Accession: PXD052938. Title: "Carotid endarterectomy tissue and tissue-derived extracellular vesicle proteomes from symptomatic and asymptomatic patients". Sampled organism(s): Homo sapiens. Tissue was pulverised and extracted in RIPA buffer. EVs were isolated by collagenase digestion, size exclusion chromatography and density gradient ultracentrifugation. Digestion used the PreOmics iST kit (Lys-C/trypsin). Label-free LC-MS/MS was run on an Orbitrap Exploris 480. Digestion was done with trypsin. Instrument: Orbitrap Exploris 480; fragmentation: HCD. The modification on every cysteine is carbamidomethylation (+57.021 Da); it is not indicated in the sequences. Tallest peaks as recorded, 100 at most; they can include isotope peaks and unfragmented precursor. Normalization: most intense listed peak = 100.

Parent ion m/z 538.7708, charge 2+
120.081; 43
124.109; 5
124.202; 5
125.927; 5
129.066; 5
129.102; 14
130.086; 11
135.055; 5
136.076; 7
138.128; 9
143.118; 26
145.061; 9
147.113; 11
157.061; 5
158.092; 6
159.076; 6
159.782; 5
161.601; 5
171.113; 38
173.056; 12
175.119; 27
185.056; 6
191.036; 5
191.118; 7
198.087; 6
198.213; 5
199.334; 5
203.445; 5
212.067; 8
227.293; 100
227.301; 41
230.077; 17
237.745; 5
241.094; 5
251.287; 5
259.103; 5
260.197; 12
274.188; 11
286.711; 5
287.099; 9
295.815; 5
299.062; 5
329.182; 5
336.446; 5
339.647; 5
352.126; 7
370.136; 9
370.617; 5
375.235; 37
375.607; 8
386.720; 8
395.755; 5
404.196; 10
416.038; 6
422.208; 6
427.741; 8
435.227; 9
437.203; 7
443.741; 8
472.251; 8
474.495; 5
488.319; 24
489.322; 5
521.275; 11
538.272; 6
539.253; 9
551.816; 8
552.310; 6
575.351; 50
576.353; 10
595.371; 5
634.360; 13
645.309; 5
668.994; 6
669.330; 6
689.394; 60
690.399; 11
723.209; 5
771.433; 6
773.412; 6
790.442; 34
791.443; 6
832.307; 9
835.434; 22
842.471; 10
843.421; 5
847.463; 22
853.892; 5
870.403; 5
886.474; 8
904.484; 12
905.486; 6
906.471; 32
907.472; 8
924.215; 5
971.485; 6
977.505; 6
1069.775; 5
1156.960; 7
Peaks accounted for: 175.119 (y1 +R), 274.188 (y2 +V), 375.235 (y3 +T), 488.319 (y4 +I), 575.351 (y5 +S), 689.394 (y6 +N), 790.442 (y7 +T), 847.463 (y8 +G), 904.484 (y9 +G), 173.056 (b2 +DG), 230.077 (b3 +G), 287.099 (b4 +G), 158.092 (y1-NH3), 773.412 (y7-NH3), 386.720 (y7-H2O^2), 886.474 (y9-H2O), 443.741 (y9-H2O^2), 472.251 (y10-H2O^2), 212.067 (b3-H2O), 370.136 (b5-H2O), 145.061 (a2), 259.103 (a4), 489.322 (y4+i), 576.353 (y5+i), 690.399 (y6+i), 791.443 (y7+i), 905.486 (y9+i)
Peptide call: DGGGTNSITVR (confident)
PTMs: none
Formula: C42H73N15O18
Precursor error: +1.2 ppm
Explained intensity: 37%
Cleavages seen: 9 of 10
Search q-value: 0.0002
Protein's organism: Homo sapiens
Measured neutral mass: 1075.527 Da
Stretches of unproven order: D1-G2
Looks chimeric with: VAASNIVQM(ox)K, 2+, precursor 538.79. Ions: 147.113 (y1), 171.113 (b2), 329.182 (b4), 422.208 (y3), 521.275 (y4), 634.360 (y5), 835.434 (y7), 906.471 (y8), 977.505 (y9)